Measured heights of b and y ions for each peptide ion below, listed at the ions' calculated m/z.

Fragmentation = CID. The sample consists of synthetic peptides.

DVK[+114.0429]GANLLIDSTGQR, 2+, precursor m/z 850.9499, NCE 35
360.1990 7 y3
457.2405 31 b3
461.2467 8 y4
514.2620 3 b4
548.2787 48 y5
585.2991 8 b5
663.3057 82 y6
699.3420 5 b6
743.9023 100 y13²⁺
776.3897 63 y7
793.4365 45 y14²⁺
812.4261 16 b7
889.4738 62 y8
925.5101 21 b8
1002.5579 26 y9
1038.5942 31 b9
1116.6007 36 y10
1153.6212 18 b10
1187.6378 14 y11
1240.6532 4 b11
1244.6593 88 y12
1341.7009 4 b12
1398.7223 1 b13
1486.7972 1 y13
1526.7809 3 b14

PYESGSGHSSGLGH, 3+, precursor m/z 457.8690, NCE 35
156.0768 14 y1
213.0982 5 y2
261.1234 25 b2
326.1823 2 y3
347.6670 4 y7²⁺
376.1777 3 y8²⁺
383.2037 6 y4
390.1660 15 b3
408.1696 24 b8²⁺
419.6937 8 y9²⁺
448.2045 7 y10²⁺
451.6856 74 b9²⁺
470.2358 9 y5
477.1980 5 b4
491.7205 49 y11²⁺
495.2016 2 b10²⁺
523.7123 6 b11²⁺
534.2195 4 b5
556.2418 100 y12²⁺
557.2678 44 y6
580.2543 3 b12²⁺
608.7651 20 b13²⁺
621.2515 3 b6
637.7734 51 y13²⁺
678.2729 2 b7
694.3267 2 y7
751.3482 3 y8
895.4017 2 y10
982.4337 2 y11

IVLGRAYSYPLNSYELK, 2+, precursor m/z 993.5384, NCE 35
389.2395 2 y3
512.2847 3 b9²⁺
539.3664 8 b5
552.3028 7 y4
607.3086 2 y10²⁺
610.4035 3 b6
617.3531 2 b11²⁺
639.3348 23 y5
674.3746 2 b12²⁺
717.8906 6 b13²⁺
753.3777 13 y6
773.4669 21 b7
799.4223 3 b14²⁺
802.4094 2 y13²⁺
830.9201 9 y14²⁺
860.4988 19 b8
863.9436 9 b15²⁺
866.4618 4 y7
887.4622 14 y15²⁺
920.4856 8 b16²⁺
936.9963 13 y16²⁺
963.5146 71 y8
1023.5622 100 b9
1120.6150 3 b10
1126.5779 16 y9
1213.6100 11 y10
1233.6990 29 b11
1347.7419 18 b12
1376.6732 7 y11
1434.7739 10 b13
1447.7103 11 y12
1597.8373 9 b14
1603.8115 2 y13
1726.8799 33 b15
1839.9640 18 b16

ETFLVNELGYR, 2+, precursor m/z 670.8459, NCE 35
231.0975 1 b2
338.1823 8 y2
378.1660 5 b3
395.2037 31 y3
425.7245 1 y7²⁺
482.2665 3 y8²⁺
491.2500 9 b4
508.2878 23 y4
555.8007 22 y9²⁺
590.3184 15 b5
606.3246 2 y10²⁺
637.3304 12 y5
704.3614 2 b6
751.3734 100 y6
833.4039 9 b7
850.4418 51 y7
946.4880 7 b8
963.5258 15 y8
1003.5095 2 b9
1110.5942 8 y9
1166.5729 2 b10

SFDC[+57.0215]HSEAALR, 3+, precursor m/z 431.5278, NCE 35
235.1077 13 b2
350.1347 3 b3
359.2401 2 y3
392.2090 3 y7²⁺
472.2244 15 y8²⁺
529.7378 100 y9²⁺
603.2720 8 y10²⁺
646.3519 1 y6

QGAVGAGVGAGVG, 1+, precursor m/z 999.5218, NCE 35
413.2143 2 b5
459.2562 1 y6
484.2514 3 b6
516.2776 7 y7
541.2729 4 b7
587.3148 3 y8
640.3413 17 b8
644.3362 11 y9
697.3628 6 b9
743.4046 6 y10
768.3999 21 b10
825.4213 16 b11
871.4632 3 y12
924.4897 100 b12

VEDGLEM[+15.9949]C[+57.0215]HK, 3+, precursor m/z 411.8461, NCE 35
229.1183 12 b2
296.1225 2 y4²⁺
344.1452 1 b3
445.6966 11 y7²⁺
503.2101 100 y8²⁺
567.7313 48 y9²⁺

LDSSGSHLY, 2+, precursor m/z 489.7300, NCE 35
182.0812 17 y1
229.1183 49 b2
295.1652 5 y2
316.1503 9 b3
342.6510 1 b7²⁺
375.6745 4 y7²⁺
399.1931 10 b8²⁺
403.1823 4 b4
432.2242 6 y3
433.1880 2 y8²⁺
460.2038 2 b5
519.2562 7 y4
547.2358 1 b6
576.2776 39 y5
663.3097 20 y6
684.2947 5 b7
750.3417 100 y7
797.3788 17 b8
865.3687 13 y8

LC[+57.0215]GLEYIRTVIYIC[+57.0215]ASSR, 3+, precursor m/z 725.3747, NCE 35
262.1510 5 y2
274.1220 8 b2
331.1435 6 b3
347.1711 4 y6²⁺
349.1830 6 y3
420.2201 9 y4
428.7027 7 y7²⁺
444.2275 5 b4
485.2448 8 y8²⁺
503.2629 10 b8²⁺
534.7789 5 y9²⁺
553.7868 11 b9²⁺
573.2701 7 b5
580.2508 40 y5
585.3028 6 y10²⁺
603.3210 49 b10²⁺
659.8630 82 b11²⁺
663.3533 21 y11²⁺
693.3348 57 y6
719.8954 18 y12²⁺
736.3334 6 b6
741.3947 17 b12²⁺
797.9367 19 b13²⁺
801.4271 20 y13²⁺
849.4175 8 b7
856.3982 44 y7
865.9484 25 y14²⁺
877.9520 11 b14²⁺
913.4706 10 b15²⁺
922.4904 10 y15²⁺
951.0011 100 y16²⁺
956.9866 24 b16²⁺
969.4822 57 y8
1000.5026 11 b17²⁺
1005.5186 3 b8
1031.0165 8 y17²⁺
1068.5507 2 y9
1106.5663 4 b9
1169.5983 2 y10
1205.6348 12 b10
1318.7188 5 b11
1481.7821 2 b12

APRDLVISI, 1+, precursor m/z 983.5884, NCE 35
325.1983 8 b3
440.2252 38 b4
553.3093 8 b5
652.3777 21 b6
765.4617 36 b7
815.4985 100 y7
852.4938 51 b8
912.5513 10 y8

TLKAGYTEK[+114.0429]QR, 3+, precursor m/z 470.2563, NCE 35
175.1190 5 y1
207.6392 1 b4²⁺
215.1390 12 b2
273.1613 7 y3²⁺
303.1775 34 y2
337.6826 6 y4²⁺
343.2340 3 b3
368.2054 6 b7²⁺
388.2065 13 y5²⁺
414.2711 7 b4
432.7267 55 b8²⁺
469.7382 1 y6²⁺
498.2489 4 y7²⁺
533.7675 14 y8²⁺
545.3154 49 y3
553.7957 18 b9²⁺
597.8149 100 y9²⁺
617.8250 11 b10²⁺
634.3559 16 b6
654.3569 9 y10²⁺
674.3580 19 y4
735.4036 7 b7
775.4057 2 y5
864.4462 3 b8

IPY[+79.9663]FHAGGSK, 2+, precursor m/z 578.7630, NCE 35
348.1878 3 y4
419.2249 3 y5
454.1738 3 b3
473.6946 4 y8²⁺
505.7102 2 b9²⁺
522.2209 100 y9²⁺
556.2838 11 y6
703.3522 4 y7
738.3011 3 b5
809.3382 3 b6
946.3818 8 y8
1010.4131 2 b9
1043.4346 5 y9

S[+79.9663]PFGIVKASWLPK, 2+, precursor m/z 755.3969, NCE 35
244.1656 10 y2
357.2496 3 y3
412.1268 1 b3
484.2361 5 b9²⁺
543.3289 2 y4
549.8372 21 y10²⁺
582.2324 1 b5
623.3713 89 y11²⁺
630.3610 4 y5
633.8177 2 b11²⁺
671.8977 100 y12²⁺
682.3441 2 b12²⁺
701.3981 7 y6
809.3957 1 b7
829.4930 8 y7
928.5615 10 y8
1041.6455 2 y9
1098.6670 18 y10
1153.5442 2 b10
1266.6283 11 b11